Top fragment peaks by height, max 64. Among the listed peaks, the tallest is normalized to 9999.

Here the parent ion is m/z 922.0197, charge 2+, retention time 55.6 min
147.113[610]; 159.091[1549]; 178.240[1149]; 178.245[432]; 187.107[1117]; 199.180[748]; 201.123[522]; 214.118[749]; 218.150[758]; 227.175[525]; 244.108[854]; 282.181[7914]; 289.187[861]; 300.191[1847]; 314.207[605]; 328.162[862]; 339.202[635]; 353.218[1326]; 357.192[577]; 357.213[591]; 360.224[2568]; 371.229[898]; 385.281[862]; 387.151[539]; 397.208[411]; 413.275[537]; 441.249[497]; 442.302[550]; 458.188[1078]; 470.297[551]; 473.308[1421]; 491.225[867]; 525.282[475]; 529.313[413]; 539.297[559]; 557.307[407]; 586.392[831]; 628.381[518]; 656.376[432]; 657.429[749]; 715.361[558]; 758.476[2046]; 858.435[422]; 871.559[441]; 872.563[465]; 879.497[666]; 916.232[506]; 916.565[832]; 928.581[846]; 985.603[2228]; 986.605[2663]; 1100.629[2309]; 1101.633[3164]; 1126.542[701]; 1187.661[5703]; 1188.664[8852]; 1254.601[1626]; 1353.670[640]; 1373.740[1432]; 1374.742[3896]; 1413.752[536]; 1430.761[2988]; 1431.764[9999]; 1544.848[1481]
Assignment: VSLLGWSDGGITALIAAAK, near certain, 99%
PTMs: none
Chemical formula: C84H139N21O25
Precursor mass error: -0.1 ppm
Matched intensity: 57%
Backbone bonds with an ion: 17 of 18
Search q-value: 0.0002
Source protein: Serine hydrolase BPHL (BPHL, Q86WA6)
Residues: 133-151
Organism: Homo sapiens
Neutral mass: 1842.025 Da
Fragment annotation: [(147.113, "y1"), (159.091, "imm. W"), (187.107, "b2"), (199.180, "int LL-CO"), (201.123, "y2-NH3"), (214.118, "int AAA"), (218.150, "y2"), (227.175, "int LL"), (244.108, "int GW"), (282.181, "b3-H2O"), (289.187, "y3"), (300.191, "b3"), (314.207, "int SLL"), (357.192, "int LGW"), (360.224, "y4"), (371.229, "int SLLG"), (385.281, "a4"), (413.275, "b4"), (442.302, "a5"), (470.297, "b5"), (473.308, "y5"), (586.392, "y6"), (628.381, "a6"), (656.376, "b6"), (657.429, "y7"), (758.476, "y8"), (858.435, "b8"), (871.559, "y9"), (872.563, "y9 isotope"), (928.581, "y10"), (985.603, "y11"), (986.605, "y11 isotope"), (1100.629, "y12"), (1101.633, "y12 isotope"), (1187.661, "y13"), (1373.740, "y14"), (1430.761, "y15")]

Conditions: Material from Homo sapiens was analysed. Sample conditions: material: post mortem brain cortex. The proteins had been digested by trypsin. Fragment spectra were generated by HCD and measured on Orbitrap Fusion Lumos.